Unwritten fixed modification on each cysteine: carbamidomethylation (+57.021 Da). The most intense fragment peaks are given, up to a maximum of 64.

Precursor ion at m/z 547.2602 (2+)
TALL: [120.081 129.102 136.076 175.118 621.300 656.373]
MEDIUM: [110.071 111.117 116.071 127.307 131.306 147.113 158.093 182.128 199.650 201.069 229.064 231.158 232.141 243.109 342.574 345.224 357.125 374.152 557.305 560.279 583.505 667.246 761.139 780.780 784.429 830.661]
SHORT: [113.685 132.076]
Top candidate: MNQVEM[Oxidation]LGR
Match confidence: 0.98
PTMs: oxidation on M6 | Calculated monoisotopic mass: 1092.5056 Da | Intensity explained: 39% | Bond coverage: 5 of 8 | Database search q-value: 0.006 | From protein: D-fructose 1,6-bisphosphatase class 2/sedoheptulose 1,7-bisphosphatase (Synpcc7942_0505, Q31QY2) | Location: 44-52 | Organism: Synechococcus elongatus | Order not fixed by the main ion series: M1-Q3, E5-M6
Peak labels: {"175.12": "y1", "232.14": "y2", "345.22": "y3", "621.30": "y5", "374.15": "b3", "158.09": "y1-NH3", "557.31": "y5-CH4SO", "656.37": "y6-CH4SO", "784.43": "y7-CH4SO", "229.06": "b2-NH3", "357.13": "b3-NH3"}

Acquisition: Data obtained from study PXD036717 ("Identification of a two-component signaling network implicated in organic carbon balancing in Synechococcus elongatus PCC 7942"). Organism of origin: Synechococcus elongatus PCC 7942 = FACHB-805. Conditions of this sample: strain: PCC 7942; material: cells; genotype: sucrose export strain (CscB-SPS); extract: streptavidin-enriched biotinylated proteins; comparison: ManS-APEX2 bait versus parent strain without fusion. The peptides come from proteins digested with trypsin. Acquired on Q Exactive. Multiply charged fragments may be listed at their singly charged m/z, since the data were charge-deconvoluted.